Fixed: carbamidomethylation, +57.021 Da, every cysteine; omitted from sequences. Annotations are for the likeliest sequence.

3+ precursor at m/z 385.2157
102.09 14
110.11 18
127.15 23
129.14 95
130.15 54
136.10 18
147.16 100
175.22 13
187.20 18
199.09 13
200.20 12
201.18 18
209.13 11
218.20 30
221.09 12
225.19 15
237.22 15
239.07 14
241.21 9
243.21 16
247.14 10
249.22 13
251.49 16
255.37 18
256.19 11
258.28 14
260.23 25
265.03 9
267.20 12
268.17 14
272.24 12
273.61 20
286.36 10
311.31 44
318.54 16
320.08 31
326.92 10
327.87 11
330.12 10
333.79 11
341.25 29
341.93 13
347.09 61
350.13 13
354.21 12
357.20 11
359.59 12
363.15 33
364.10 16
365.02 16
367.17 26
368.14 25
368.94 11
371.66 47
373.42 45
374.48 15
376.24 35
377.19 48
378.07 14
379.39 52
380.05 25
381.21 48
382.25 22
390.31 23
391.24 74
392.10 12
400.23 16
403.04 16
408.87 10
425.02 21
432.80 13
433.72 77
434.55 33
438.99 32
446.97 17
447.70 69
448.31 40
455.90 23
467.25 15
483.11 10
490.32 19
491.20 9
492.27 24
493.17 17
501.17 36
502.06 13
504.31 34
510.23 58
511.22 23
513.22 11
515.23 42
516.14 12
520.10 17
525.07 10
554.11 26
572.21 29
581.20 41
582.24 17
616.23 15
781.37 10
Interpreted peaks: [(147.16, "y(1)+ +K"), (260.23, "y(2)+ +L"), (373.42, "y(3)+ +L"), (510.23, "y(4)+ +H"), (320.08, "y(5)++ +E"), (455.90, "y(7)++ +RD"), (520.10, "y(8)++ +K"), (347.09, "y(8)+++"), (400.23, "b(3)+ +N[Deamidated]KR"), (515.23, "b(4)+ +D"), (258.28, "b(4)++"), (781.37, "b(6)+ +EH"), (391.24, "b(6)++"), (447.70, "b(7)++ +L"), (504.31, "b(8)++ +L"), (129.14, "y(1)-H2O+"), (379.39, "precursor-H2O+++"), (110.11, "imm H"), (374.48, "y(3)+ 13C"), (511.22, "y(4)+ 13C"), (516.14, "b(4)+ 13C")]
Candidates, best first:
- N[Deamidated]KRDEHLLK, probability 98%
Modified residues: deamidation on N1 | Elemental formula: C49H84N16O16 | Calculated monoisotopic mass: 1152.6251 Da | Precursor error: +0.1 ppm | Explained intensity: 34% | Bond coverage: 8 of 8 | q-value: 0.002

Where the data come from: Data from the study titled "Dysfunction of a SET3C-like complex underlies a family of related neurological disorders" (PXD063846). The sample originates from Mus musculus. The study asks how neurodevelopmental disorder genes TBLR1, ANKRD11 and SETD5 assemble with the NCoR corepressor into a SET3C-like complex, and whether pathogenic missense mutations disrupt it. Tagged wild-type or mutant baits (TBLR1-mCherry in TBLR1-null Flp-In T-REx 293 cells, EGFP-ANKRD11, EGFP-SETD5) were immunoprecipitated in triplicate transfections and co-purifying proteins were identified by mass spectrometry. Protein digestion was performed with trypsin. Note that fragmentation was by HCD. Expect fragment mass errors of up to 0.5 m/z.